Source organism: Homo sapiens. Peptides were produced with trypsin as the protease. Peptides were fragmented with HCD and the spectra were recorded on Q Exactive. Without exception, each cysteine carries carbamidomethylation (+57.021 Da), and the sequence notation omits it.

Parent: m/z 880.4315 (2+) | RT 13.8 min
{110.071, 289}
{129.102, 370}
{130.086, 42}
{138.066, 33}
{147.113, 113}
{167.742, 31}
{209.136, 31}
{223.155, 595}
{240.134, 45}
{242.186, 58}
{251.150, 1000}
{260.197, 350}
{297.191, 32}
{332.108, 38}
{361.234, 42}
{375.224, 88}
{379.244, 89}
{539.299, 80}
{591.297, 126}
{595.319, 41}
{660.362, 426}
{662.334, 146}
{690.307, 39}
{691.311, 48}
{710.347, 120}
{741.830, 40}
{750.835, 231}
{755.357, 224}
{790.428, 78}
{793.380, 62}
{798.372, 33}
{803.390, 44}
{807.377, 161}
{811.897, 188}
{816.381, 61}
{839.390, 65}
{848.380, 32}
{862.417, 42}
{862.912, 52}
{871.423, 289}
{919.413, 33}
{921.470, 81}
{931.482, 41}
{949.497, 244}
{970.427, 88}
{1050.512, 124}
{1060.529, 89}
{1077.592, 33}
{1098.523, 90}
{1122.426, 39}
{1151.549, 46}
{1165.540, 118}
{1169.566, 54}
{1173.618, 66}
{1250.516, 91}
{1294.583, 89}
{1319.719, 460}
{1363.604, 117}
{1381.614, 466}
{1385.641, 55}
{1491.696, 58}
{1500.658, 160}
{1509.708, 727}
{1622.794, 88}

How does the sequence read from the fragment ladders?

Converting the precursor at m/z 880.4315 (2+) to neutral mass gives 1758.848 Da.

From a start of water plus a proton (19.018), the y ions read from the C-terminal end:
y1 147.113: +128.095 = K
y2 260.197: +113.084 = L/I
y3 375.224: +115.027 = D
y5 591.297: +216.073 = tentatively D + T, or E + S, order unknown
y6 662.334: +71.037 = A
y7 790.428: +128.094 = K
y8 921.470: +131.042 = M
y9 1050.512: +129.042 = E
y10 1165.540: +115.028 = D
y11 1294.583: +129.043 = E
y12 1381.614: +87.031 = S
y13 1509.708: +128.094 = K
y14 1622.794: +113.086 = L/I
What is left from the last y ion to MH+: 137.06 = H

The b-ion series, read from the N-terminus, with a start of 1.007 (one proton):
b2 251.150: +250.143 = tentatively H + L/I, order unknown
b3 379.244: +128.094 = K
b5 595.319: +216.075 = tentatively D + T, or E + S, order unknown
b6 710.347: +115.028 = D
b7 839.390: +129.043 = E
b8 970.427: +131.037 = M
b9 1098.523: +128.096 = K
b10 1169.566: +71.043 = A
b12 1385.641: +216.075 = tentatively D + T, or E + S, order unknown
b13 1500.658: +115.017 = D
Delta (MH+ - H2O - last b): 241.19 = tentatively K + L/I, order unknown

These steps get as far as HLKSEDEMKA{216.075}DLK, leaving the gaps open. Any L could be I.

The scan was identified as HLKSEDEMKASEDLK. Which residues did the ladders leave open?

The gap of 216.075 is SE, calculated 216.075.
Its calculated mass is 1758.846 Da, and the precursor gives 1758.848.

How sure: 99%
Ion assignments: {"b2": 251.15, "y13": 1509.71, "a2": 223.16, "y12": 1381.61, "y1-H2O": 129.10, "y2": 260.20, "prec-H2O^2": 871.42, "imm H": 110.07, "b13^2": 750.84, "y13^2": 755.36, "y14^2": 811.90, "b14^2": 807.38, "b13": 1500.66, "y6": 662.33, "y5": 591.30, "y9": 1050.51, "b6": 710.35, "y10": 1165.54, "y12-H2O": 1363.60, "y1": 147.11, "b9": 1098.52, "y11": 1294.58, "b3": 379.24, "b8": 970.43, "y3": 375.22, "y14": 1622.79, "y8": 921.47, "y7": 790.43, "b7": 839.39, "y13-H2O": 1491.70, "y2-H2O": 242.19, "b12": 1385.64, "b10": 1169.57, "y12^2": 691.31, "b10-H2O": 1151.55, "y14-NH3^2": 803.39, "y1-NH3": 130.09, "b3-H2O": 361.23, "b5": 595.32, "b13-H2O^2": 741.83, "internal SED": 332.11, "b14-H2O^2": 798.37}